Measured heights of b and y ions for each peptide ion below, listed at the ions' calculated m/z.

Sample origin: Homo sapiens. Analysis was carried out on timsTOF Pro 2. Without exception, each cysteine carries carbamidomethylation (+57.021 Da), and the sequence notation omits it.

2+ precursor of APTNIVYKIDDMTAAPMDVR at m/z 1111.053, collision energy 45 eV
274.187  77 y2, 497.272  81 b5, 617.308  54 y5, 688.345  9 y6, 759.404  80 b7, 887.499  60 b8,
1106.497  76 y10, 1115.609  100 b10, 1221.524  62 y11, 1230.636  25 b11, 1334.608  10 y12, 1462.703  82 y13

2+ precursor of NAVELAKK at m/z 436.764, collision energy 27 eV
275.208  40 y2, 285.156  100 b3, 346.245  71 y3, 414.198  21 b4, 459.329  73 y4, 588.372  88 y5,
687.440  94 y6, 758.477  86 y7

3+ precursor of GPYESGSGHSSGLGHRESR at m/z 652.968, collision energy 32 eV
262.151  52 y2, 318.145  48 b3, 391.194  28 y3, 456.244  39 y8++, 543.276  56 y10++, 552.223  15 b12++,
591.241  40 b6, 611.805  34 y11++, 640.316  11 y12++, 683.832  49 y13++, 684.354  11 y5, 712.343  100 y14++,
741.375  50 y6, 755.859  49 y15++, 820.380  53 y16++, 901.912  55 y17++, 911.481  11 y8, 959.385  11 b10

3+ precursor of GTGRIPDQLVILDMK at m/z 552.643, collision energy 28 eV
278.153  44 y2, 372.199  26 b4, 393.180  29 y3, 413.214  95 b8++, 469.756  50 b9++, 485.283  25 b5,
506.264  57 y4, 619.348  100 y5, 632.375  20 b12++, 697.363  52 b7, 718.417  85 y6, 749.427  26 y13++,
825.421  88 b8, 831.501  29 y7, 938.505  19 b9, 959.559  20 y8, 1037.574  9 b10, 1150.658  17 b11

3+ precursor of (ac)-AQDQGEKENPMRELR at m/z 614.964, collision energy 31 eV
242.114  26 b2, 288.203  13 y2, 352.697  12 y5++, 357.140  22 b3, 401.224  17 y6++, 417.246  14 y3,
458.245  37 y7++, 522.766  27 y8++, 542.221  15 b5, 573.347  31 y4, 586.814  42 y9++, 651.335  49 y10++,
679.846  85 y11++, 713.823  30 b12++, 743.875  49 y12++, 778.344  21 b13++, 799.358  17 b7, 801.389  100 y13++,
801.440  3 y6, 834.886  19 b14++, 865.418  33 y14++, 928.401  19 b8, 1042.444  7 b9

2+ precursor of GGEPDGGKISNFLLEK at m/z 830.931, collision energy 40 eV
276.155  91 y2, 389.239  45 y3, 456.173  54 b5, 502.324  55 y4, 513.194  94 b6, 570.215  64 b7,
649.392  43 y5, 698.310  37 b8, 763.435  53 y6, 811.394  89 b9, 850.467  54 y7, 898.427  38 b10,
963.551  60 y8, 1012.469  100 b11, 1091.646  27 y9, 1148.667  54 y10, 1159.538  35 b12, 1205.689  20 y11,
1272.622  9 b13, 1320.716  20 y12, 1385.706  34 b14, 1417.769  9 y13